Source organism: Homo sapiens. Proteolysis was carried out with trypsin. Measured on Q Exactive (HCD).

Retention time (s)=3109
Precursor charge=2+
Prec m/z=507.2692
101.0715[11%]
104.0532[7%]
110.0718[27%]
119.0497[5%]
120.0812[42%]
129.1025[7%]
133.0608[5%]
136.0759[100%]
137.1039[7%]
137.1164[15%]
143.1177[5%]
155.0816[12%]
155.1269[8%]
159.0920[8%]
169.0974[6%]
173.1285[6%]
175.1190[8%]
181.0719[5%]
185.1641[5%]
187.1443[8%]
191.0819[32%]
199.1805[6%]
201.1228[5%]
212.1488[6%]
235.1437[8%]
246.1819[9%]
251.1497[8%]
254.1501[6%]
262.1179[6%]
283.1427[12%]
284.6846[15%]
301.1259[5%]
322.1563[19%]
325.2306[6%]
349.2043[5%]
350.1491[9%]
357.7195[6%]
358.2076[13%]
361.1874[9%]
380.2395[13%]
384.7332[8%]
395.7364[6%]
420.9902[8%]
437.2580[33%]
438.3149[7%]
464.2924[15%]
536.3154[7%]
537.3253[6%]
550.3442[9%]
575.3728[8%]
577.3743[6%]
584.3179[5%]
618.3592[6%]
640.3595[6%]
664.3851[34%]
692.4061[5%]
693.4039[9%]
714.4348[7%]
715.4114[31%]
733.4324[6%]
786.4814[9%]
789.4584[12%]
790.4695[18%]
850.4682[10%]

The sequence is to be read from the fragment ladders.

With a charge of 2+, the precursor at m/z 507.2692 amounts to 1012.524 Da as a neutral molecule.

The y ladder begins at 19.018 (water plus a proton) and is read from the C-terminus:
y1 155.1269: +136.1091 = K(+8.01)
y3 380.2395: +225.1126 = possibly P + Q
y4 437.2580: +57.0185 = G
y5 550.3442: +113.0862 = L/I
y6 664.3851: +114.0409 = N
y7 850.4682: +186.0831 = W
Last y ion to MH+: 163.06 = Y

Reading, N- to C-terminus: YWNLG(225.1126 Da)K(+8.01) (unresolved stretches are given as masses). L is written for L/I.

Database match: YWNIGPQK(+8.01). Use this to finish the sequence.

The gap of 225.1126 is PQ, calculated 225.111.
The peptide's calculated mass is 1012.522 Da.

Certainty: 99%
Peaks accounted for:
101.0715 → Q immonium
136.0759 → Y immonium
137.1164 → y1-H2O
155.1269 → y1
159.0920 → W immonium
322.1563 → a2
350.1491 → b2
380.2395 → y3
437.2580 → y4
550.3442 → y5
664.3851 → y6
850.4682 → y7